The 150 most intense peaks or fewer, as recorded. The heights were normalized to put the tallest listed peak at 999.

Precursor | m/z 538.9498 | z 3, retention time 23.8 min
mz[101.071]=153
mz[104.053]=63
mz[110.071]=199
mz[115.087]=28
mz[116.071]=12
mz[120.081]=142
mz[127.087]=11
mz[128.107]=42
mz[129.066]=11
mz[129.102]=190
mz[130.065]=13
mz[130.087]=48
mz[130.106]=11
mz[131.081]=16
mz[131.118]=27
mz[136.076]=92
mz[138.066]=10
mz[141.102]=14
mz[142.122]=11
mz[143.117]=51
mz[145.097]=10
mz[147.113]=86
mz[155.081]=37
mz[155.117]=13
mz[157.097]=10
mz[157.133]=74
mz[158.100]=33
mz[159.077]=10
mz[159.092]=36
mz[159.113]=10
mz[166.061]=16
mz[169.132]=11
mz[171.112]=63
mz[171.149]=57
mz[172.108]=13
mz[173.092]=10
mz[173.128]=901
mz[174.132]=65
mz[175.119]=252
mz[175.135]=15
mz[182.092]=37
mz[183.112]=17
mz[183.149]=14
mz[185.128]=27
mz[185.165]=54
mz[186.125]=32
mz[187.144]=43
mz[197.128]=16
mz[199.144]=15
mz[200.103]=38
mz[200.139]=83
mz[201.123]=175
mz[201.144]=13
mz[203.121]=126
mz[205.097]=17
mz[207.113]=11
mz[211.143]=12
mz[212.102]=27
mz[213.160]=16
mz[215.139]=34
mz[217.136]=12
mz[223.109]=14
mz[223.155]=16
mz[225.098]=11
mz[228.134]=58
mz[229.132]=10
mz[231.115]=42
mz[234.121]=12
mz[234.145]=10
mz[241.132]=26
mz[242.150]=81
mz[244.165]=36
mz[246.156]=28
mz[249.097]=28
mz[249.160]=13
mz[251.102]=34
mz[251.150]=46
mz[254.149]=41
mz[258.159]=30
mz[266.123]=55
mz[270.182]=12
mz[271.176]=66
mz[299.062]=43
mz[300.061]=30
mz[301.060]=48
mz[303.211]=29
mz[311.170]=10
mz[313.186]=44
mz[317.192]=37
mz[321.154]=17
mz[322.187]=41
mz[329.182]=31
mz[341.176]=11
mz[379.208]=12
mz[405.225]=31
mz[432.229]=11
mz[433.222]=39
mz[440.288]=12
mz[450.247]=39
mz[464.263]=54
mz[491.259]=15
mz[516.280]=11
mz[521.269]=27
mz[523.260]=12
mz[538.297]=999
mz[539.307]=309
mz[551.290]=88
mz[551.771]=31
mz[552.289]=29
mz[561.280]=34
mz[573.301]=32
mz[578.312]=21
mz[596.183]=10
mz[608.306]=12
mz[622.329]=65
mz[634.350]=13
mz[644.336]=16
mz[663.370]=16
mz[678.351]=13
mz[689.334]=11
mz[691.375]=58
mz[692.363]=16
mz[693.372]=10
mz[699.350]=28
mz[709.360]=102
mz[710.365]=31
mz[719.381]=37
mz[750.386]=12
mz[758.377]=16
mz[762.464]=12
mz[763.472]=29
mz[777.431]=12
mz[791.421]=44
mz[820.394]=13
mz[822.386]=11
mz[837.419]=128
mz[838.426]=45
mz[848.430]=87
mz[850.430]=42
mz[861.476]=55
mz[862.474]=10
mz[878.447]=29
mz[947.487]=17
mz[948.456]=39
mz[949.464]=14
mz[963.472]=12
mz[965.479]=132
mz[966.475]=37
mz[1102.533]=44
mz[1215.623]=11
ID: SLQAIHQQSASFAAR - high, 99%
PTMs: none | Chemical formula: C69H111N23O22 | Calculated monoisotopic mass: 1613.8274 Da | Matched intensity: 44% | Protein: Dynactin subunit 2 (PCOR1329_LOCUS50936, A0ABN9URB1) | Order not fixed by the main ion series: S1-L2
Fragment assignments: 173.128 a2+; 175.119 y1+; 110.071 immonium H; 201.123 b2+; 101.071 immonium Q; 120.081 immonium F; 965.479 y9+; 837.419 y8+; 709.360 y7+; 551.290 y5+; 242.150 internal LQ; 157.133 internal AI-CO; 174.132 a2+ isotope; 622.329 y6+; 266.123 internal HQ; 464.263 y4+; 251.150 internal IH; 838.426 y8+ isotope; 313.186 internal LQA; 1102.533 y10+; 322.187 internal AIH; 450.247 internal QAIH; 948.456 y9-NH3+; 200.103 internal QA; 317.192 y3+; 966.475 y9+ isotope; 329.182 b3+; 551.771 y10++; 710.365 y7+ isotope; 552.289 y5+ isotope; 699.350 y13-NH3++; 246.156 y2+; 185.128 internal AI; 183.112 b2-H2O+; 131.081 internal SA-CO; 223.155 internal IH-CO; 175.135 a2+ 2nd isotope; 949.464 y9-NH3+ isotope; 172.108 internal QA-CO; 820.394 y8-NH3+; 379.208 internal IHQ; 608.306 y11++; 1215.623 y11+; 311.170 b3-H2O+; 159.077 internal SA; 229.132 y2-NH3+

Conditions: The sample originates from Prorocentrum donghaiense. Experimental condition: material: cells (field phytoplankton); setting: coastal sea, dinoflagellate bloom area; extract: tryptic peptides, high-pH reversed-phase fraction. Digestion enzyme: trypsin. Run on Q Exactive HF, fragmented with HCD.